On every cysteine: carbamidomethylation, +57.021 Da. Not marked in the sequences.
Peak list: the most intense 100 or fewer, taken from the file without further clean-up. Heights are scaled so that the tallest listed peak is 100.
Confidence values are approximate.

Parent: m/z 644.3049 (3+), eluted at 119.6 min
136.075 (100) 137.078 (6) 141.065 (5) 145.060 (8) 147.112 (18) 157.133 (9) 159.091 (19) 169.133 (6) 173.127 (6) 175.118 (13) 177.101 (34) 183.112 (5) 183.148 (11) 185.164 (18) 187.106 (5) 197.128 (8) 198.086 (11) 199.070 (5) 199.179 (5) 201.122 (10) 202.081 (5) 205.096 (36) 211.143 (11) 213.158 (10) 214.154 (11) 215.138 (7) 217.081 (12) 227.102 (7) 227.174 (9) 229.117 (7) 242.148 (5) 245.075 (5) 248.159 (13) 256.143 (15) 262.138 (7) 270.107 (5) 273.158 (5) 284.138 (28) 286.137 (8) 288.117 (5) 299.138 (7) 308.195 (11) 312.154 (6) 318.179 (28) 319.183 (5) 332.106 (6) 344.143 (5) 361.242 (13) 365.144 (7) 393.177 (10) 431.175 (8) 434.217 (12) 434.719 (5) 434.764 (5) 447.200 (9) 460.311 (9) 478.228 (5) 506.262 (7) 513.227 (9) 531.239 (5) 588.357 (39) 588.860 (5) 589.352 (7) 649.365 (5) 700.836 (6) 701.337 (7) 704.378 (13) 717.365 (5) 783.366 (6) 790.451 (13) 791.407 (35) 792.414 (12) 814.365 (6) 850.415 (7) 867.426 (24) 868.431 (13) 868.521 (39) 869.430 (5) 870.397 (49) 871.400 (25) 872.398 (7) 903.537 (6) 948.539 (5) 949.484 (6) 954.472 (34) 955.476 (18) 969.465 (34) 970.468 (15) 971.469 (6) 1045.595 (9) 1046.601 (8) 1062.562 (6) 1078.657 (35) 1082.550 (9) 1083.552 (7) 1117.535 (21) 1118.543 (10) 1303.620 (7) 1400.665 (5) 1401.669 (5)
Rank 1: GSASEVPWYYSDEVLTK (99%)
Modified residues: none
Mass error: -3.5 ppm
Explained intensity: 35%
Bonds covered: 12 of 16
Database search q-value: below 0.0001
Taxon: Sparus aurata
Precursor neutral mass: 1929.893 Da
Stretches of unproven order: G1-S2, A3-V6
Matched peaks: 147.112: y1, 248.159: y2, 361.242: y3, 460.311: y4, 589.352: y5, 704.378: y6, 791.407: y7, 954.472: y8, 1117.535: y9, 1303.620: y10, 1400.665: y11, 700.836: y11^2+, 145.060: b2, 531.239: b6, 814.365: b8, 198.086: b3-18, 513.227: b6-18, 270.107: internal ASE-18, 288.117: internal ASE, 332.106: internal SDE, 344.143: internal DEV, 431.175: internal SDEV, 447.200: internal PWY, 136.075: Y immonium, 159.091: W immonium, 137.078: Y immonium M+1, 701.337: y11^2+ M+1, 792.414: y7 M+1, 955.476: y8 M+1, 1118.543: y9 M+1, 1401.669: y11 M+1

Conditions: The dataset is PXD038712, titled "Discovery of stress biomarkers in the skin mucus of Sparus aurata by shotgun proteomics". The sample analysed here came from Sparus aurata. Sample details: material: skin mucus; treatment: hypoxia. Protein cleavage by trypsin. The data come from Q Exactive.